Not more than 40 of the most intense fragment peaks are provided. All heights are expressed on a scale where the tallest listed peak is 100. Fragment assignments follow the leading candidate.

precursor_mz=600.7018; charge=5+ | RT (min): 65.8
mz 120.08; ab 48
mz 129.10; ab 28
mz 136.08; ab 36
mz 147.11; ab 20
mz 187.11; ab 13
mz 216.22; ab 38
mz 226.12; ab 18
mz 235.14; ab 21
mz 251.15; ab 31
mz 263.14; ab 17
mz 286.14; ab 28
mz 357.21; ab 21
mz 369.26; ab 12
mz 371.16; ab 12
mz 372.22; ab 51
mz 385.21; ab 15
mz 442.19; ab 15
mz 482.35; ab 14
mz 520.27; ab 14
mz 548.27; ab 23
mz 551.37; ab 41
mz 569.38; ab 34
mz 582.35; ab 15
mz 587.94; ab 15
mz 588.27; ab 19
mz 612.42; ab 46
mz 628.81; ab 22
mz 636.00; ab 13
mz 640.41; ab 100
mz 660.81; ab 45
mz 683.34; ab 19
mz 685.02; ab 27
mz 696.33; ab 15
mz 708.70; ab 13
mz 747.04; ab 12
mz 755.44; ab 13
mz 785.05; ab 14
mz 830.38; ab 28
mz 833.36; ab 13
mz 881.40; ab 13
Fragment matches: 147.11: y1 +K, 372.22: y3 +PQ, 755.44: y7, 636.00: y18+++, 685.02: y19+++ +F, 708.70: y20+++ +A, 747.04: y21+++ +D, 785.05: y22+++ +N, 286.14: b3 +LGD, 385.21: b4 +V, 548.27: b5 +Y, 129.10: y1-H2O, 683.34: y13-H2O++, 357.21: a4, 520.27: a5, 120.08: immonium F, 136.08: immonium Y
Ranking:
1) LGDVYVNDAFGTAHRAHSSM[+15.9949]VGVNLPQK, 90%
Explained intensity: 40%
Cleavages seen: 11 of 27
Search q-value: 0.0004
Source protein: Phosphoglycerate kinase 1 (Pgk1, P09411)
Protein's organism: Mus musculus
Neutral mass: 2998.473 Da

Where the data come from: Sample organism: Mus musculus. Sample conditions: strain: C57BL/10J; extract: SDS lysate, MED FASP LysC and trypsin digest. The proteins underwent trypsin digestion. Spectra were recorded on Q Exactive HF using HCD fragmentation.